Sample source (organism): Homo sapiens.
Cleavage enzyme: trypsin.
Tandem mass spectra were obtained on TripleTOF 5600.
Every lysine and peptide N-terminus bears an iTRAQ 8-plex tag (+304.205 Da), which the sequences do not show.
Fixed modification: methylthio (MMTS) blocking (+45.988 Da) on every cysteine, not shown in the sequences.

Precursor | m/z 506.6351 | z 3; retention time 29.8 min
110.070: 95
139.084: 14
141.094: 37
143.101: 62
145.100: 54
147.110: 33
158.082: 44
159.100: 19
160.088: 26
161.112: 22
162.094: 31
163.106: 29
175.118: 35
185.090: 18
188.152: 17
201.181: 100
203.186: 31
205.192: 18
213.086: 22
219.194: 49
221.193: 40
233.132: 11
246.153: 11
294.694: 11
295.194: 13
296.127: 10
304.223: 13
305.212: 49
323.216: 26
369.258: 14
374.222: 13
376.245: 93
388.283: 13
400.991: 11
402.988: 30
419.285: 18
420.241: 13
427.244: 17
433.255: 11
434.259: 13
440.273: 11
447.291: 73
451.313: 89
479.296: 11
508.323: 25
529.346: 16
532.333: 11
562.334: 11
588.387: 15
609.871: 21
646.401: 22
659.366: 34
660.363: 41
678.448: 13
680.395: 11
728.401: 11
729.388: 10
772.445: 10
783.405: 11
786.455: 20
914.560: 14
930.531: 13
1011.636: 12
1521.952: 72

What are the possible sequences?
AAPDITGHK
Match probability: 99%
Other candidates: nothing close

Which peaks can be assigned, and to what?
451.313 -> y1 | 588.387 -> y2 | 294.694 -> y2^2+ | 376.245 -> b1 | 447.291 -> b2 | 659.366 -> b4 | 772.445 -> b5 | 930.531 -> b7 | 419.285 -> a2 | 110.070 -> Imm-H | 305.212 -> tag ion